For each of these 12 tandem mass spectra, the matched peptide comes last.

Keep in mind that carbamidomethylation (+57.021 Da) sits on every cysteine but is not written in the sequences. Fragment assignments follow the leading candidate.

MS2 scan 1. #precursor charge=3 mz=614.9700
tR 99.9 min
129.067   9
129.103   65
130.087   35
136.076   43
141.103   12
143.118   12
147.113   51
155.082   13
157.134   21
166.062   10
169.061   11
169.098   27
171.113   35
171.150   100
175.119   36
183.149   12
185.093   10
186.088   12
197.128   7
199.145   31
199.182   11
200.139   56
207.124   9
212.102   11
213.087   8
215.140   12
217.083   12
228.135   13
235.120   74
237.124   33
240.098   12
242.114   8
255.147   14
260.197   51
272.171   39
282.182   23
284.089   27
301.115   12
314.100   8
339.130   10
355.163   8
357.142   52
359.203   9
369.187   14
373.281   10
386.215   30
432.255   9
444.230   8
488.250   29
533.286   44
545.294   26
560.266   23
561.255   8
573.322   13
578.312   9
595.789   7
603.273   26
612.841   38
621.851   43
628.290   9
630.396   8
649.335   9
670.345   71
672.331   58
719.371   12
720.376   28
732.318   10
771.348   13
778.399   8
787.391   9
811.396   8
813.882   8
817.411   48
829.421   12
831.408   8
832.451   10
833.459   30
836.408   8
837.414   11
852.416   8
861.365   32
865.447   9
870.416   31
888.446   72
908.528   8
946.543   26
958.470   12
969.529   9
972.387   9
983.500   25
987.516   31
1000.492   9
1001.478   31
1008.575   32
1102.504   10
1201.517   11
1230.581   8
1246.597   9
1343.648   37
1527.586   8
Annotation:
ion	m/z
y1	175.119
y2	272.171
y3	386.215
y4	533.286
y5	670.345
y6	817.411
y7	888.446
y8	987.516
y11	1246.597
y12	1343.648
y12 2+	672.331
b2	199.145
y2-NH3	255.147
y3-NH3	369.187
a2	171.150
internal-PGS	242.114
internal-GQD	301.115
internal-DPGS	357.142
Likeliest peptide: VVGQDPGSDVAFHFNPR with an M+1 precursor, 0.90
Mods: none
Formula: C82H120N24O25
Calculated monoisotopic mass: 1840.8856 Da
Order not shown by the fragments: G3-D5, G7-D9

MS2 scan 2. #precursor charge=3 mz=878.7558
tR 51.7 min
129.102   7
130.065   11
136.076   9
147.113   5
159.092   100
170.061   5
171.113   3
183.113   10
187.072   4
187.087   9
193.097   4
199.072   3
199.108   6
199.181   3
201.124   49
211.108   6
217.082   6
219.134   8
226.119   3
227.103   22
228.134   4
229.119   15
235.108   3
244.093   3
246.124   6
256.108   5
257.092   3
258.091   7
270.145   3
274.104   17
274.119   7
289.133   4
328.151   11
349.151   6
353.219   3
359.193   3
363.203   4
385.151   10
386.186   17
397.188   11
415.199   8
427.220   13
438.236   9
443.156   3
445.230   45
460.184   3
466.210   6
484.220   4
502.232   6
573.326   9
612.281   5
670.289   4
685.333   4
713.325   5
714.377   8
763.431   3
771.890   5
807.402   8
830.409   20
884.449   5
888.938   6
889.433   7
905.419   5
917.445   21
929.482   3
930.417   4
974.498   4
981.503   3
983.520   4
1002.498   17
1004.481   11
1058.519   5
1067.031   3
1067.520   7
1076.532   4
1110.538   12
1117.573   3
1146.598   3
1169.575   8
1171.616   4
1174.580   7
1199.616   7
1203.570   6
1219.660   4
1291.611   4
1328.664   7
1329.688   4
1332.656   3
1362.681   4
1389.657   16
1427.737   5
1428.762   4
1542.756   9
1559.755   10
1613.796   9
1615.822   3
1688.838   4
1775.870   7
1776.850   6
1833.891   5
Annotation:
ion	m/z
y2	219.134
y4	445.230
y5	573.326
y7	830.409
y8	929.482
y10	1199.616
y11	1328.664
y12	1427.737
y12 2+	714.377
y13	1542.756
y13 2+	771.890
y14	1613.796
y14 2+	807.402
y15	1776.850
y15 2+	888.938
y16	1833.891
y16 2+	917.445
y18 2+	1002.498
y19 2+	1067.031
y20 2+	1110.538
y21 2+	1203.570
b2	229.119
b3	415.199
b4	502.232
y4-H2O	427.220
y19-NH3 2+	1058.519
b2-H2O	211.108
b3-H2O	397.188
b4-H2O	484.220
b6-H2O	670.289
a2	201.124
internal-GL	171.113
internal-EG	187.072
internal-SE-H2O	199.072
internal-PE-CO	199.108
internal-SE	217.082
internal-PE	227.103
internal-GLG	228.134
internal-YA	235.108
internal-EN	244.093
internal-WS-CO	246.124
internal-WS-H2O	256.108
internal-PC	258.091
internal-SEG	274.104
internal-WS	274.119
internal-CK	289.133
internal-PET	328.151
internal-PCK	386.186
internal-WSEG	460.184
internal-PCKPE	612.281
internal-PCKPET	713.325
Y immonium	136.076
W immonium	159.092
y15 2+ 13C	889.433
Likeliest peptide: EVWSEGLGYADVENRVPCKPETV, 0.99
Mods: only the fixed ones
Formula: C115H176N30O39S
Calculated monoisotopic mass: 2633.2432 Da
Order not shown by the fragments: E1-V2, G6-L7, N14-R15, P17-C18, P20-E21, T22-V23

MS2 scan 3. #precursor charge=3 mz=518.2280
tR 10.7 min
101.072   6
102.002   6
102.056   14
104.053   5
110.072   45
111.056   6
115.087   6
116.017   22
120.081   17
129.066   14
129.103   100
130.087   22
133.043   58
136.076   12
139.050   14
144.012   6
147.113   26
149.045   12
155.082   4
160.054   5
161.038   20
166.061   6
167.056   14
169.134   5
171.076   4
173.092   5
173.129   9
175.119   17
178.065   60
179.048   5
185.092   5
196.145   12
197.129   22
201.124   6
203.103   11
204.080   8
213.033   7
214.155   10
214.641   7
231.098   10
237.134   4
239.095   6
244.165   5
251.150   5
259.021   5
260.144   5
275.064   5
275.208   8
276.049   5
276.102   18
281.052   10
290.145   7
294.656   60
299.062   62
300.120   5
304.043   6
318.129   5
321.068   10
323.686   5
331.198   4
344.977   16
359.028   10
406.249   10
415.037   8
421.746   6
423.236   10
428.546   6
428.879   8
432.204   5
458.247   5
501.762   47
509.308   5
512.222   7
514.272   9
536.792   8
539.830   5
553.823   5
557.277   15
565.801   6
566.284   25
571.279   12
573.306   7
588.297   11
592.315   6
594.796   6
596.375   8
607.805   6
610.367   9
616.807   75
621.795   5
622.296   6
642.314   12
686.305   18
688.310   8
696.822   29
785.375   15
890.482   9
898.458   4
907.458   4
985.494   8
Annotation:
ion	m/z
y1	179.048
y2	276.102
y3	432.204
y4	588.297
y4 2+	294.656
y7 2+	458.247
y8 2+	501.762
y9 2+	566.284
y10 2+	616.807
y11 2+	696.822
b2	321.068
y1-H2O	161.038
y4-NH3	571.279
y5-NH3	686.305
y6-NH3	785.375
y7-NH3	898.458
y8-NH3	985.494
y9-H2O 2+	557.277
y10-H2O 2+	607.805
y11-NH3 2+	688.310
a1	133.043
prec-H2O 3+	512.222
internal-TES-H2O	300.120
internal-TES	318.129
E immonium	102.056
Likeliest peptide: CCTESLVN(+0.98)RRPC, 0.99
Mods: deamidation on N8
Formula: C59H101N21O22S3
Calculated monoisotopic mass: 1551.6592 Da
Order not shown by the fragments: L6-N8

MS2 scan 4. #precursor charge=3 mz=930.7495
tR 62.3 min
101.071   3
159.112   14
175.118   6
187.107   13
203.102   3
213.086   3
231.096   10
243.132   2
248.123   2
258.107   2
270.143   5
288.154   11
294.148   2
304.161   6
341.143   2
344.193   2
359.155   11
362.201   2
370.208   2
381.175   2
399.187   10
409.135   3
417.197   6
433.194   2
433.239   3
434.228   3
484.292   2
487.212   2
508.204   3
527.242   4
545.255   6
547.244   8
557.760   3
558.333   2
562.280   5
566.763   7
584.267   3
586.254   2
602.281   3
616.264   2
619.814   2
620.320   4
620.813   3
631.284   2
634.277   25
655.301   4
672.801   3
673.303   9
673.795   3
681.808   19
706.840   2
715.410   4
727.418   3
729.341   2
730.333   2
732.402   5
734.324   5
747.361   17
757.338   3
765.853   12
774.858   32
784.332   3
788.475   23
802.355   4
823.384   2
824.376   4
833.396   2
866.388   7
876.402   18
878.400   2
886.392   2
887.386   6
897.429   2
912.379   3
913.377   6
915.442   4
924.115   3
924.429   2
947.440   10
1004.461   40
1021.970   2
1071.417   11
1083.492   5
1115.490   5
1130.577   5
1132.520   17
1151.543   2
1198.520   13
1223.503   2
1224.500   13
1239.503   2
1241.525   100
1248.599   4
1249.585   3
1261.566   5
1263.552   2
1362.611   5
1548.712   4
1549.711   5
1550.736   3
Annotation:
ion	m/z
y1	175.118
y2	304.161
y4	547.244
y5	634.277
y6	747.361
y7	876.402
y8	947.440
y9	1004.461
y10	1132.520
y10 2+	566.763
y11	1261.566
y11 2+	631.284
y12	1362.611
y12 2+	681.808
y14	1548.712
y14 2+	774.858
y5-H2O	616.264
y6-NH3	730.333
y10-NH3	1115.490
y10-H2O 2+	557.760
y12-H2O 2+	672.801
y14-H2O 2+	765.853
b10-H2O	1224.500
b16-H2O 2+	913.377
internal-SV-CO	159.112
internal-SV	187.107
internal-TE-CO	203.102
internal-TE-H2O	213.086
internal-TE	231.096
internal-EL	243.132
internal-EQ	258.107
internal-SVT-H2O	270.143
internal-SVT	288.154
internal-TEQ-H2O	341.143
internal-TEQ	359.155
internal-SVTE	417.197
Q immonium	101.071
y14 13C	1549.711
Likeliest peptide: RYDDMAACMKSVTEQGAELSNEER, 0.90
Mods: only the fixed ones
Formula: C111H180N34O44S3
Calculated monoisotopic mass: 2789.2055 Da
Order not shown by the fragments: R1-K10, S11-V12, N21-E22

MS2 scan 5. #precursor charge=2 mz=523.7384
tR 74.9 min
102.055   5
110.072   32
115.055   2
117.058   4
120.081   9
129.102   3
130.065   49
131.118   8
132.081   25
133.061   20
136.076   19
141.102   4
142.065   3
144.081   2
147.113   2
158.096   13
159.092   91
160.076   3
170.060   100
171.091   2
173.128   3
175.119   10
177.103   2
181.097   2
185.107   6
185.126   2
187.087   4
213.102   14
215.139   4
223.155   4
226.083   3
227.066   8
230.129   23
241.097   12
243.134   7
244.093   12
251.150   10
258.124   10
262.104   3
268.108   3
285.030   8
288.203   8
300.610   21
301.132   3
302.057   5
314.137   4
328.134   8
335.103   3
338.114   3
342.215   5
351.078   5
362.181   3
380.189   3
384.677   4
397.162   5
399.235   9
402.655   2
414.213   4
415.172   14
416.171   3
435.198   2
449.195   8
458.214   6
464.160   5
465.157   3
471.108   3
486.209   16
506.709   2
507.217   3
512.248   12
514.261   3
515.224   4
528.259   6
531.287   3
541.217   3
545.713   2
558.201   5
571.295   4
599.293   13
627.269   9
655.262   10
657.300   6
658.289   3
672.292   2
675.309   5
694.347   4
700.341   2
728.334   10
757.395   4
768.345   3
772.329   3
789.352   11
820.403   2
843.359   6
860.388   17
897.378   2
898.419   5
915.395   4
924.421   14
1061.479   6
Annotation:
ion	m/z
y1	133.061
y2	262.104
y4	512.248
y5	675.309
y6	789.352
y7	860.388
b2	258.124
b5	672.292
y2-H2O	244.093
y5-H2O	657.300
y5-NH3	658.289
y6-NH3	772.329
y7-NH3	843.359
b5-NH3	655.262
b5-NH3 2+	328.134
b6-NH3	768.345
b6-NH3 2+	384.677
b7-NH3 2+	449.195
a2	230.129
prec-NH3 2+	515.224
internal-YHL	414.213
internal-NYH	415.172
internal-ANYH	486.209
internal-NYHL	528.259
E immonium	102.055
H immonium	110.072
Y immonium	136.076
W immonium	159.092
Likeliest peptide: WANYHLEN, 0.99
Mods: none
Formula: C48H63N13O14
Calculated monoisotopic mass: 1045.4617 Da
Order not shown by the fragments: none

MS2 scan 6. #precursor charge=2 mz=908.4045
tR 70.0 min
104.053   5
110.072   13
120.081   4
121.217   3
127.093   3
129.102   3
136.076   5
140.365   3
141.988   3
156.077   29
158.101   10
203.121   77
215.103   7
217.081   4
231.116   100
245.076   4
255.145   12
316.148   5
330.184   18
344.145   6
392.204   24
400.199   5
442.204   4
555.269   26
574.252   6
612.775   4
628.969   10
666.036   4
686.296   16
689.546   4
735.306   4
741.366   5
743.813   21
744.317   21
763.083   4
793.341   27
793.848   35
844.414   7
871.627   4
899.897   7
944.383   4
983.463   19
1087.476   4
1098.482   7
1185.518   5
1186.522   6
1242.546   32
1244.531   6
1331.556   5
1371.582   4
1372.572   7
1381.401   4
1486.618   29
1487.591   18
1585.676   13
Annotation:
ion	m/z
y1	156.077
y2	255.145
y3	392.204
y4	555.269
y6	741.366
y9	983.463
y10	1098.482
y11	1185.518
y12	1242.546
y13	1371.582
y13 2+	686.296
y14	1486.618
y14 2+	743.813
y15	1585.676
y15 2+	793.341
b2	231.116
b3	330.184
b5	574.252
y12-H2O 2+	612.775
y14-NH3 2+	735.306
b13-NH3	1244.531
a2	203.121
prec-NH3 2+	899.897
internal-VN(+0.98)	215.103
internal-N(+0.98)E-CO	217.081
internal-N(+0.98)E	245.076
internal-VN(+0.98)E	344.145
internal-VYH	400.199
M immonium	104.053
H immonium	110.072
Y immonium	136.076
y14 2+ 13C	744.317
y15 2+ 13C	793.848
y11 13C	1186.522
Likeliest peptide: MVVN(+0.98)EGSDGGQSVYHVH, 0.99
Mods: deamidation on N4
Formula: C76H114N22O28S
Calculated monoisotopic mass: 1814.7894 Da
Order not shown by the fragments: M1-V2, G9-Q11, S12-V13

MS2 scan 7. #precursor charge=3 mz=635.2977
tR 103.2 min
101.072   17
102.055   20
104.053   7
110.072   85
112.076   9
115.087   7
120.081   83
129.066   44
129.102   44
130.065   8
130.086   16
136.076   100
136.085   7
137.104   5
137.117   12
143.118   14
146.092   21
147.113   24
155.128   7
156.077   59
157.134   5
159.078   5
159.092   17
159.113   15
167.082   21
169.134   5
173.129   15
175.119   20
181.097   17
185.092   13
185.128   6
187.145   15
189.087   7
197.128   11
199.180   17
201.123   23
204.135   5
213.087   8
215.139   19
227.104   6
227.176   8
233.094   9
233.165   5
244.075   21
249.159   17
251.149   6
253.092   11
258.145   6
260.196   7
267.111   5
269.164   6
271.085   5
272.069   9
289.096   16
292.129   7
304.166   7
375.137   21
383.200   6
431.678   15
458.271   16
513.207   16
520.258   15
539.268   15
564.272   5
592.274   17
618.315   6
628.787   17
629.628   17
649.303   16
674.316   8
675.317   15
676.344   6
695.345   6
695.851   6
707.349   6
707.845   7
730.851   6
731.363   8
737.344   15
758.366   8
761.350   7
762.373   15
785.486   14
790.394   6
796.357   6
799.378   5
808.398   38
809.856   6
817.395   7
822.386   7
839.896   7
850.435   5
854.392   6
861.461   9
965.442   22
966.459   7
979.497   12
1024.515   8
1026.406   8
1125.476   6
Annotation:
ion	m/z
y1	156.077
y2	269.164
y3	383.200
y4	520.258
y5	649.303
y7	861.461
y8	1024.515
y11 2+	695.345
y13 2+	808.398
y13 3+	539.268
b2	289.096
b12 2+	761.350
y2-H2O	251.149
y13-H2O 2+	799.378
b2-H2O	271.085
b2-NH3	272.069
b6-H2O 2+	375.137
b7-H2O 2+	431.678
b8-NH3	1026.406
b8-H2O 2+	513.207
b9-NH3	1125.476
b13-NH3 2+	809.856
a1	101.072
prec-NH3 3+	629.628
internal-PEDHL	592.274
E immonium	102.055
H immonium	110.072
Y immonium	136.076
y11 2+ 13C	695.851
Likeliest peptide: QCPEDHLYVLEHNLH, 0.99
Mods: only the fixed ones
Formula: C83H122N24O26S
Calculated monoisotopic mass: 1902.8683 Da
Order not shown by the fragments: Q1-C2, P3-E4, D5-L7, V9-L10

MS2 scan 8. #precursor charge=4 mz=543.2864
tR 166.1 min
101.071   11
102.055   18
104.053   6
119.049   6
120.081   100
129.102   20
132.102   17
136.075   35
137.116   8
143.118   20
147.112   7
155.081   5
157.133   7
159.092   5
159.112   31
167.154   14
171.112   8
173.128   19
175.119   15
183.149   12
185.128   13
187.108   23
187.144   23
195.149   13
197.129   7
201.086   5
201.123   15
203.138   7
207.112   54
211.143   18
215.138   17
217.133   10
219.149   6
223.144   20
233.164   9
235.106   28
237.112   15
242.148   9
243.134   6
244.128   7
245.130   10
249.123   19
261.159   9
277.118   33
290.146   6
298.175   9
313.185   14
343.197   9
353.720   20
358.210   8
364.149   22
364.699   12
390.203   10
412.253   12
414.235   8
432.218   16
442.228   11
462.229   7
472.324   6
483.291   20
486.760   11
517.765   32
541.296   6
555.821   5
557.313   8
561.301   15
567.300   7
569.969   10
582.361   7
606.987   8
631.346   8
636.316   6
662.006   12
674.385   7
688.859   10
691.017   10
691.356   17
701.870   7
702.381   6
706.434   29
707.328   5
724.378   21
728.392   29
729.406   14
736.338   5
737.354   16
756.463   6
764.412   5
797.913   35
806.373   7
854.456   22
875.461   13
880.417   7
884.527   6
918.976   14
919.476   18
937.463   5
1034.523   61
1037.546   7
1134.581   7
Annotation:
ion	m/z
y8	937.463
y9	1034.523
y9 2+	517.765
y10 2+	567.300
y11 2+	631.346
y12 2+	688.859
y13 2+	724.378
y14 2+	797.913
y15 2+	854.456
y15 3+	569.969
y16 2+	918.976
y17 3+	662.006
y18 3+	691.017
b2	187.108
a2	159.112
internal-DKV	343.197
internal-SFE	364.149
internal-FEL	390.203
internal-ADKV	414.235
internal-FADK	462.229
E immonium	102.055
F immonium	120.081
y18 3+ 13C	691.356
y16 2+ 13C	919.476
Likeliest peptide: VSFELFADKVPKTAEN(+0.98)FRA, 0.99
Mods: deamidation on N16
Formula: C100H152N24O30
Calculated monoisotopic mass: 2169.1106 Da
Order not shown by the fragments: K12-A19

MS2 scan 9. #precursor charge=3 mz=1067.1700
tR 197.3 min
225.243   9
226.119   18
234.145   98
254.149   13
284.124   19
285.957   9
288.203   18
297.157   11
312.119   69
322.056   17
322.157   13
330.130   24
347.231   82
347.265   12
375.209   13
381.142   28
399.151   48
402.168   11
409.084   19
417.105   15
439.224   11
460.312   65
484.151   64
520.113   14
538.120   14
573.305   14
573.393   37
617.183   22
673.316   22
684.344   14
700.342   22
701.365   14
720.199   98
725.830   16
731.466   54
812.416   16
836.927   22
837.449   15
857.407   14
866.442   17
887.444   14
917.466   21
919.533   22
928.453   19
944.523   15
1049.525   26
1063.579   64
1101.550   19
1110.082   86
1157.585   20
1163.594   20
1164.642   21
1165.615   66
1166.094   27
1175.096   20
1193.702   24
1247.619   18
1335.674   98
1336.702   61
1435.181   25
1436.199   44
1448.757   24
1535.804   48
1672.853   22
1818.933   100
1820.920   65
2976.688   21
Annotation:
ion	m/z
y2	234.145
y3	347.231
y4	460.312
y5	573.393
y7	731.466
y9	919.533
y11	1063.579
y12	1164.642
y15	1335.674
y16	1448.757
y17	1535.804
y18	1672.853
y18 2+	836.927
y19 2+	887.444
y23 2+	1110.082
y23-NH3 2+	1101.550
y24-NH3 2+	1165.615
Likeliest peptide: SESCDCLQGFQLTHSLGGGTGSGMGTLLISK with an M+1 precursor, 0.85
Mods: only the fixed ones
Formula: C132H216N38O48S3
Calculated monoisotopic mass: 3197.4791 Da
Order not shown by the fragments: S1-Q8, G9-L12, G21-S22, G23-M24, G25-T26, S30-K31

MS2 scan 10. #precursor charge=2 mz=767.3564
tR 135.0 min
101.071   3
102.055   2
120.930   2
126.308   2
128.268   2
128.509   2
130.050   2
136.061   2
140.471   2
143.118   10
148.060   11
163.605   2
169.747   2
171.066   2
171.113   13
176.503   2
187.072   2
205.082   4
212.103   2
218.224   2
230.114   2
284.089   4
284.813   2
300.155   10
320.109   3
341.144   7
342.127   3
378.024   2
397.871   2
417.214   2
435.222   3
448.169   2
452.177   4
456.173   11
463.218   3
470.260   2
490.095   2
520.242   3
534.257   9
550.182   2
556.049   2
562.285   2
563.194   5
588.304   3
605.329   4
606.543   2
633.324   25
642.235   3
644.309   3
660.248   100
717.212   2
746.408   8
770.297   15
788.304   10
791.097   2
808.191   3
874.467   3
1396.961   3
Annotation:
ion	m/z
y1	148.060
y2	205.082
y3	320.109
y4	448.169
y5	563.194
y6	660.248
y7	788.304
b2	171.113
b3	300.155
b4	463.218
b5	520.242
b6	633.324
b7	746.408
b8	874.467
y1-H2O	130.050
y2-H2O	187.072
y6-H2O	642.235
y7-H2O	770.297
a2	143.118
a4	435.222
a6	605.329
internal-QPN(+0.98)	341.144
internal-PN(+0.98)QD	456.173
Q immonium	101.071
E immonium	102.055
Likeliest peptide: AVEYGLIQPN(+0.98)QDGE, 0.95; AVEYGLIQPNQ(+0.98)DGE, 0.05
Mods: deamidation on N10
Formula: C66H100N16O26
Calculated monoisotopic mass: 1532.6995 Da
Order not shown by the fragments: A1-V2

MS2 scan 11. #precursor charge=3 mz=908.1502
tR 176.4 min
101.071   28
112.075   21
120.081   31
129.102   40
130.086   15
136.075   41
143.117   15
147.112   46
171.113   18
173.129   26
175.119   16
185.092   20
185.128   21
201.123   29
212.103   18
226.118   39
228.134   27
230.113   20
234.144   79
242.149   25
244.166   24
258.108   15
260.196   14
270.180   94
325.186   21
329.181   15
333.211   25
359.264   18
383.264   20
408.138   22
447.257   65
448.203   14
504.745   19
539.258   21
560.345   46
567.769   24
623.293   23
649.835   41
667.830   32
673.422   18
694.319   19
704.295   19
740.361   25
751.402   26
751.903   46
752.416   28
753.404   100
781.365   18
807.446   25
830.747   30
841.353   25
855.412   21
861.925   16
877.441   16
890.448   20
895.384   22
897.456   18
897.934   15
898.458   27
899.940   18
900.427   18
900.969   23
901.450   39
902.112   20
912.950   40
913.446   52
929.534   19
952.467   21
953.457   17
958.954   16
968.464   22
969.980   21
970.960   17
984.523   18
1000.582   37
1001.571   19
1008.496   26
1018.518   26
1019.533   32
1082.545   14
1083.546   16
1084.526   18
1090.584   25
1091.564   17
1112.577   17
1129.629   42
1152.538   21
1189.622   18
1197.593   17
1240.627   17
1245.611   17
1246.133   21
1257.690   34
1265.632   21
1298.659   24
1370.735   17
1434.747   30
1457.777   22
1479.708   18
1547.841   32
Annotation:
ion	m/z
y1	147.112
y2	234.144
y3	333.211
y4	447.257
y5	560.345
y6	673.422
y8	929.534
y9	1000.582
y10	1129.629
y11	1257.690
y13	1457.777
b6	623.293
b8	781.365
b9 2+	448.203
b10	1008.496
b10 2+	504.745
b12	1152.538
b13	1265.632
b17 2+	861.925
b18 2+	897.456
y1-H2O	129.102
y1-NH3	130.086
y10-NH3	1112.577
b11-H2O 2+	539.258
b12-H2O 2+	567.769
b14-H2O 2+	667.830
b19-H2O 2+	952.467
internal-SAA-H2O	212.103
internal-SAA	230.113
internal-SLQ	329.181
Q immonium	101.071
Likeliest peptide: (+43.01)-GHRSAAASNLSGLSLQEAQQILNVSK, 0.99
Mods: carbamylation on the N-terminus
Formula: C113H192N38O40
Calculated monoisotopic mass: 2721.4158 Da
Order not shown by the fragments: G1-A6, A7-S8, S11-G12, S14-L15

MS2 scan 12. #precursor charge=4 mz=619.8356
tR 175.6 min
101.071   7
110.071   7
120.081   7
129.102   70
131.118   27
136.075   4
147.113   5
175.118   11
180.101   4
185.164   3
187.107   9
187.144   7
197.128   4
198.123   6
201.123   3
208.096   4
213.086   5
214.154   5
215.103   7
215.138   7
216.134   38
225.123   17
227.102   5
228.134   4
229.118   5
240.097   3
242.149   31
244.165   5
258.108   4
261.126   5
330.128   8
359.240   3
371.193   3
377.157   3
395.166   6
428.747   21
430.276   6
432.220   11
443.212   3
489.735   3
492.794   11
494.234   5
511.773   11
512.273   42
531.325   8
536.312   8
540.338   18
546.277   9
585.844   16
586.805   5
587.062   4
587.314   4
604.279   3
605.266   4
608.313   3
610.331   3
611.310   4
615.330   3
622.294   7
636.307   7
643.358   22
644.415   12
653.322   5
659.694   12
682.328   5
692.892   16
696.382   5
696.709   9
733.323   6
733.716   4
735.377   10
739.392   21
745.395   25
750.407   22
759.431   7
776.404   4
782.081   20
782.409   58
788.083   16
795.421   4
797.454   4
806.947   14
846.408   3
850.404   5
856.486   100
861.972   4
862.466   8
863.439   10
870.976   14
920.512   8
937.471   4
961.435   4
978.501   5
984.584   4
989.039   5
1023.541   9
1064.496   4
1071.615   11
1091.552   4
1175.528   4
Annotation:
ion	m/z
y1	175.118
y3	359.240
y4	430.276
y5	531.325
y7	759.431
y8	856.486
y8 2+	428.747
y9	984.584
y9 2+	492.794
y10	1071.615
y10 2+	536.312
y11 2+	585.844
y12 2+	643.358
y13 2+	692.892
y14 2+	750.407
y15 2+	806.947
y16 2+	870.976
y17 2+	920.512
y18 2+	989.039
y18 3+	659.694
y20 3+	745.395
y21 3+	788.083
b2	242.149
b3	371.193
b5	636.307
b6	735.377
b7	863.439
b7 2+	432.220
b9	1091.552
b9 2+	546.277
b11 2+	653.322
b16 3+	611.310
y16-H2O 2+	861.972
y16-NH3 2+	862.466
b2-NH3	225.123
b7-NH3	846.408
b10-H2O 2+	586.805
a2	214.154
a5	608.313
prec-NH3 4+	615.330
internal-VS	187.107
internal-LT-CO	187.144
internal-LT-H2O	197.128
internal-SK-H2O	198.123
internal-ID-CO	201.123
internal-PD	213.086
internal-DV	215.103
internal-LT	215.138
internal-SK	216.134
internal-VQ	228.134
internal-ID	229.118
internal-QE-H2O	240.097
internal-QE	258.108
internal-DVD	330.128
internal-EQH-H2O	377.157
internal-EQH	395.166
internal-IDVD	443.212
internal-EQHV	494.234
Q immonium	101.071
H immonium	110.071
Likeliest peptide: IQEQHVQIDVDVSKPDLTAALR with an M+1 precursor, 0.90
Mods: none
Formula: C107H179N31O36
Calculated monoisotopic mass: 2474.3129 Da
Order not shown by the fragments: A20-L21

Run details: Sample species: Homo sapiens. Fragmentation was done with HCD.